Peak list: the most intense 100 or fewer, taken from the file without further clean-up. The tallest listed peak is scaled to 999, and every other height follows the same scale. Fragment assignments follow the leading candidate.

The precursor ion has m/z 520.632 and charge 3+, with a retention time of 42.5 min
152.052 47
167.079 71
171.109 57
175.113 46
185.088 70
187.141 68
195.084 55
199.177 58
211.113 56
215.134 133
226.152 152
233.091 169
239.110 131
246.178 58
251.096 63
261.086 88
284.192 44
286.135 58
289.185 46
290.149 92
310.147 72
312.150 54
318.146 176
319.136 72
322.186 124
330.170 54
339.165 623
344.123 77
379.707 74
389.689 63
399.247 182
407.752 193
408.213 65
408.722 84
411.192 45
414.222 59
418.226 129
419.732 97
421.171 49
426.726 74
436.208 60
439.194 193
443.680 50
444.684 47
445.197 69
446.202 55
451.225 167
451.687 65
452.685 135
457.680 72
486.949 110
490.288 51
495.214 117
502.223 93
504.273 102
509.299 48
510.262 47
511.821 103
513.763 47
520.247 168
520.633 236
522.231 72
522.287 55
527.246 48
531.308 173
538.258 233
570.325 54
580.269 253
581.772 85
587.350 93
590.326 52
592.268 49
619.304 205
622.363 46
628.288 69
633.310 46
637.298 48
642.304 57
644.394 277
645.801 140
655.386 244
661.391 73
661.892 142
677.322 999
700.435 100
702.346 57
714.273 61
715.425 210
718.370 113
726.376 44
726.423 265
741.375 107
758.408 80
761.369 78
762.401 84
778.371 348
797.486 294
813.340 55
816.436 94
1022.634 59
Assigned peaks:
239.110  b2
289.185  y3
310.147  b3
399.247  y8(2+)
439.194  b4
486.949  y14(3+)
510.262  a5
511.821  y10(2+)
520.633  precursor(3+)
538.258  b5
570.325  y6-NH3
587.350  y6
661.391  y13(2+)
700.435  y7
797.486  y8
1022.634  y10
Rank 1: THAEVPKPLQGIAAK
How sure: near certain
Calculated monoisotopic mass: 1558.8831 Da
Intensity explained: 18%
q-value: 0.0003
From protein: Internal virion protein (gp37, A9J7C5)
Residues: 341-355
Protein's organism: Pseudomonas phage
Measured neutral mass: 1558.874 Da
Order not shown by the fragments: P6-K7, Q10-I12, A13-K15
Further peaks fit a co-eluting peptide: EMTPEEFR (2+), giving y2 322.186, y3 451.225, y4 580.269, y5 677.322, y6 778.371

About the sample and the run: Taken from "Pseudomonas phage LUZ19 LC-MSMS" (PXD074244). The sample was taken from Pseudomonas phage LUZ19. Protease used: trypsin. Spectra were acquired on impact II.